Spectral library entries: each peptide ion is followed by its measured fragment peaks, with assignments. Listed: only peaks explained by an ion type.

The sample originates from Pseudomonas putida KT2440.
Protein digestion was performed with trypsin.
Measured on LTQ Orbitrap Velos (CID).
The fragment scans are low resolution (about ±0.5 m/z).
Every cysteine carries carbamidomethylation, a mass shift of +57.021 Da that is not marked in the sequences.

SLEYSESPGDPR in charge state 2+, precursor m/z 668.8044
272.3: 653 = y(2)+
493.3: 116 = b(4)+
541.3: 644 = y(5)+
552.3: 113 = a(5)+
628.4: 999 = y(6)+
629.4: 105 = y(6)+ M+1
691.3: 110 = b(6)-H2O+
709.4: 136 = b(6)+
757.4: 257 = y(7)+
778.4: 229 = b(7)-H2O+
796.4: 297 = b(7)+
844.4: 442 = y(8)+
1007.4: 297 = y(9)+
1047.4: 146 = b(10)-H2O+
1065.4: 497 = b(10)+
Match confidence: 99%